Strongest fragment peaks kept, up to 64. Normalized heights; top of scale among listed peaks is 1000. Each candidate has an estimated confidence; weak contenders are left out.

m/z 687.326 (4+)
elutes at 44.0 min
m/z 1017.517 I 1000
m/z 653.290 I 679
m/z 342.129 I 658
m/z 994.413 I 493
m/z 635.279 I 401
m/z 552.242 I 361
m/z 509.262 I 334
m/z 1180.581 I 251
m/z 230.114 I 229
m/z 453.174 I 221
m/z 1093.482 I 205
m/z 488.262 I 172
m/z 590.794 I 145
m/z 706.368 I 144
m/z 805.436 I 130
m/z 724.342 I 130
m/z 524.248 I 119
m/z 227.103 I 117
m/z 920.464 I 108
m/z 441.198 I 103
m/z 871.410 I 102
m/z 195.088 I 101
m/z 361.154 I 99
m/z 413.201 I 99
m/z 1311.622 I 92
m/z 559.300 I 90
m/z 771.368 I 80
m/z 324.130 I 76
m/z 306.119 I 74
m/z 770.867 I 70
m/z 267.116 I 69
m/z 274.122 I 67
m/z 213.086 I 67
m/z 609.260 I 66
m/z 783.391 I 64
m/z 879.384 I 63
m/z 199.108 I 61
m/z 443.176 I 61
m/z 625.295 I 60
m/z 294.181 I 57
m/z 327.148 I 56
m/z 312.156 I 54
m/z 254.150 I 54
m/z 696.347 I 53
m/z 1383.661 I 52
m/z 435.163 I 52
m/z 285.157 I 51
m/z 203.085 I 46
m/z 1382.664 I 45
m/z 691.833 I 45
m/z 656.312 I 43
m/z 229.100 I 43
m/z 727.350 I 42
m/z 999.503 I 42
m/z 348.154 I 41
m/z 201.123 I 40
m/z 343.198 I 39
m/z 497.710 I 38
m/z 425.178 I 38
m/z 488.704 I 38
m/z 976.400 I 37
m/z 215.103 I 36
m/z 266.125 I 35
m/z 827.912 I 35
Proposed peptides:
1. HGEEVTPEDVLSAAMYPDVFAH(+57.02)FK: good
PTMs: carbamidomethylation on H22
Elemental formula: C124H180N30O39S
Calculated mass: 2745.2745 Da
Bond coverage: 20 of 23
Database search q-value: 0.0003
Organism: Homo sapiens
Identified fragments:
m/z 1017.517 I 1000 = y_8
m/z 653.290 I 679 = b_6
m/z 342.129 I 658 = PED internal
m/z 994.413 I 493 = b_9
m/z 635.279 I 401 = b_6-H2O
m/z 552.242 I 361 = b_5
m/z 509.262 I 334 = y_8++
m/z 1180.581 I 251 = y_9
m/z 230.114 I 229 = SAA internal
m/z 453.174 I 221 = b_4
m/z 1093.482 I 205 = b_10
m/z 488.262 I 172 = y_3
m/z 590.794 I 145 = y_9++
m/z 706.368 I 144 = y_5
m/z 805.436 I 130 = y_6
m/z 724.342 I 130 = PDVFAH(+57.02) internal
m/z 524.248 I 119 = a_5
m/z 227.103 I 117 = PE internal
m/z 920.464 I 108 = y_7
m/z 441.198 I 103 = PEDV internal
m/z 871.410 I 102 = unknown
m/z 195.088 I 101 = b_2
m/z 361.154 I 99 = SAAM internal
m/z 413.201 I 99 = unknown
m/z 1311.622 I 92 = y_10
m/z 559.300 I 90 = y_4
m/z 771.368 I 80 = y_13++ 13C
m/z 324.130 I 76 = b_3
m/z 306.119 I 74 = b_3-H2O
m/z 770.867 I 70 = y_13++
m/z 267.116 I 69 = unknown
m/z 274.122 I 67 = AAM internal
m/z 213.086 I 67 = PD internal
m/z 609.260 I 66 = unknown
m/z 783.391 I 64 = unknown
m/z 879.384 I 63 = b_8
m/z 199.108 I 61 = TP internal
m/z 443.176 I 61 = TPED internal
m/z 625.295 I 60 = a_6
m/z 294.181 I 57 = y_2
m/z 327.148 I 56 = b_6++
m/z 312.156 I 54 = PDV internal
m/z 254.150 I 54 = unknown
m/z 696.347 I 53 = unknown
m/z 1383.661 I 52 = y_11 13C
m/z 435.163 I 52 = b_4-H2O
m/z 285.157 I 51 = unknown
m/z 203.085 I 46 = AM internal
m/z 1382.664 I 45 = y_11
m/z 691.833 I 45 = y_11++
m/z 656.312 I 43 = y_10++
m/z 229.100 I 43 = unknown
m/z 727.350 I 42 = y_12++
m/z 999.503 I 42 = y_8-H2O
m/z 348.154 I 41 = unknown
m/z 201.123 I 40 = VT internal
m/z 343.198 I 39 = LSAA internal
m/z 497.710 I 38 = b_9++
m/z 425.178 I 38 = a_4
m/z 488.704 I 38 = b_9-H2O++
m/z 976.400 I 37 = b_9-H2O
m/z 215.103 I 36 = DV internal
m/z 266.125 I 35 = AH(+57.02) internal
m/z 827.912 I 35 = unknown

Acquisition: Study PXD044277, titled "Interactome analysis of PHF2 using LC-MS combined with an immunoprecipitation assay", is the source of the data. Taxon: Homo sapiens. Conditions of this sample: strain: HepG2; material: cells; genotype: overexpression of Flag/SBP-tagged PHF2; extract: streptavidin affinity pull-down; treatment: bait: Flag/SBP-PHF2. Peptides were generated by digestion with trypsin. Instrument: Q Exactive, HCD.